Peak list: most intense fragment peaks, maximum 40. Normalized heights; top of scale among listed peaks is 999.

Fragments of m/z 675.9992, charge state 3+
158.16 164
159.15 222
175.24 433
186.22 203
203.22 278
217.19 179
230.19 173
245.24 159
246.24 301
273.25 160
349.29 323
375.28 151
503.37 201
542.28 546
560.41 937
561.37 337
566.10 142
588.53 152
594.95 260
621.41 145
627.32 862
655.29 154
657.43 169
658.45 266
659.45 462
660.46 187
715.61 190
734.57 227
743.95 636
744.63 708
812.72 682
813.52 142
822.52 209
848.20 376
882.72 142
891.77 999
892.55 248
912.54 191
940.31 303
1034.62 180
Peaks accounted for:
* 175.24 = y1
* 349.29 = y3
* 912.54 = y8
* 715.61 = y12++
* 743.95 = y13++
* 812.72 = y14++
* 542.28 = y14+++
* 848.20 = y15++
* 566.10 = y15+++
* 891.77 = y16++
* 594.95 = y16+++
* 940.31 = y17++
* 627.32 = y17+++
* 245.24 = b2
* 158.16 = y1-NH3
* 217.19 = a2
* 375.28 = a4
Possible sequences: {"FPSAHGFLTRPYSTDSSR": "99%"}
Modified residues: none; Formula: C90H132N26O28; Calculated monoisotopic mass: 2024.9704 Da; Mass error: +2.6 ppm; Bond coverage: 9 of 17; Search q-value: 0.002; From protein: Mitochondrial SSU ribosomal protein (Tb11.02.0130, Q386Q7); Precursor neutral mass: 2024.976 Da; Residues whose order the peaks leave open: F7-R10, P11-D15

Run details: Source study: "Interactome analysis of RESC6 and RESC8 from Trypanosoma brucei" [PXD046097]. The sample under study is from Trypanosoma brucei. Sample conditions: strain: procyclic form 29-13; material: mitochondrial extract; extract: streptavidin pulldown of biotinylated proteins; genotype: RESC8-TurboID, RESC14 RNAi. The peptides come from proteins digested with trypsin. Recorded with HCD fragmentation (instrument: Orbitrap Fusion Lumos). MS2 resolution: low (0.5 m/z tolerance).